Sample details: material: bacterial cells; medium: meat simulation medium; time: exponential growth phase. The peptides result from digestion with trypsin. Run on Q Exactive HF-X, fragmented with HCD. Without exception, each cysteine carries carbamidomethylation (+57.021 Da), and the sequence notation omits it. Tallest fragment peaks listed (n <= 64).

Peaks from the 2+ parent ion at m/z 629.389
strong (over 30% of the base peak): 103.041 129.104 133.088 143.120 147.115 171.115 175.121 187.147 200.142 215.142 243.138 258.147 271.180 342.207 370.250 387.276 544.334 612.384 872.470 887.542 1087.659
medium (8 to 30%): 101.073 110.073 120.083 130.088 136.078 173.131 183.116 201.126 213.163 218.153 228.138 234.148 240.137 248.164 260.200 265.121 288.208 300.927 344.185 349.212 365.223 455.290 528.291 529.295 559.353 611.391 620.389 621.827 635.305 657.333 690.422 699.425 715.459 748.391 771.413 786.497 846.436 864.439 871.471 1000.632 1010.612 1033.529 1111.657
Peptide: GLSLTARPLTTK - almost certain, 99%
Modifications: none
Chemical formula: C55H100N16O17
Monoisotopic mass: 1256.7452 Da
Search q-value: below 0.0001
Protein match: Beta-ketoacyl-[acyl-carrier-protein] synthase III (fabH, A0A2R7ZZJ5)
Protein positions: 186-197
Neutral mass: 1256.763 Da
Fragment matches:
ion	m/z
y1-H2O	129.104
y1-NH3	130.088
a2	143.120
y1	147.115
b2	171.115
b3-H2O	240.137
y2	248.164
b3	258.147
y3	349.212
b9²⁺	455.290
y10²⁺	544.334
y5	559.353
precursor-H2O²⁺	620.389
b7	699.425
y6	715.459
y7	786.497
y8	887.542
y9	1000.632
b10	1010.612
y10	1087.659
b11	1111.657